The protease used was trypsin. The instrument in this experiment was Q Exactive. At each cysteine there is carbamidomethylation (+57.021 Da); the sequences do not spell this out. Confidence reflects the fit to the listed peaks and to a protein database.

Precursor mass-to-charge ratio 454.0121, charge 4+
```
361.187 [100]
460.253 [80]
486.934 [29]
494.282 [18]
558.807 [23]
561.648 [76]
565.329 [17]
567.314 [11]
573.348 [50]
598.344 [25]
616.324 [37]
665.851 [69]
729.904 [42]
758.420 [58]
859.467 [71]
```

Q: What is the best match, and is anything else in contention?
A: LQIKVDEKTGQIVDAR
Estimated confidence: 0.99

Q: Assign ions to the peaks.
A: 361.187 y3; 460.253 y4; 486.934 y13+++; 494.282 y9++; 558.807 y10++; 567.314 y15+++; 616.324 y11++; 665.851 y12++; 729.904 y13++; 758.420 y7; 859.467 y8

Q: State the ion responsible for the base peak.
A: The m/z 361.187 peak is y3, meaning the last 3 residues (DAR), charge 1+.